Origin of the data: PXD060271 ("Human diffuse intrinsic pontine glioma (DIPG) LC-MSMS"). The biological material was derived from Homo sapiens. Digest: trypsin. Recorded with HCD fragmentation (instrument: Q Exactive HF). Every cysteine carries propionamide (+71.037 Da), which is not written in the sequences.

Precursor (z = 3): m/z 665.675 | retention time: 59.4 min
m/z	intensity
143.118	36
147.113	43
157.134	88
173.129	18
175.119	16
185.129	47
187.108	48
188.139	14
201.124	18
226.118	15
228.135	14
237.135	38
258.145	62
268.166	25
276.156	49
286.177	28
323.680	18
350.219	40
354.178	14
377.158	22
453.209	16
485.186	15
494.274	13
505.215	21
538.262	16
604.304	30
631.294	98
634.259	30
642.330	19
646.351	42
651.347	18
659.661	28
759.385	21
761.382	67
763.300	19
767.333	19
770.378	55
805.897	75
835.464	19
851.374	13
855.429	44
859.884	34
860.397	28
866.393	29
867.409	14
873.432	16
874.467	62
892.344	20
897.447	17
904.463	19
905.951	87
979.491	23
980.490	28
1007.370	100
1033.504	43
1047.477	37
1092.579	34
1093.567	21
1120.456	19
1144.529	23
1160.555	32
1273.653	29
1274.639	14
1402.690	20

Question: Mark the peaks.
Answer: 147.113 y1, 276.156 y2, 631.294 y5, 759.385 y6, 873.432 y7, 1047.477 y8, 1160.555 y9, 1273.653 y10, 1402.690 y11, 770.378 y12^2, 805.897 y13^2, 855.429 y14^2, 905.951 y15^2, 604.304 y15^3, 185.129 b2, 286.177 b3, 835.464 b8, 258.145 y2-H2O, 897.447 y15-NH3^2, 268.166 b3-H2O, 157.134 a2, 173.129 TV-CO internal, 201.124 TV internal, 485.186 PEEE internal

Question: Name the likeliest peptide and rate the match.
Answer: ALTVAHELLCNKPEEEK, 0.90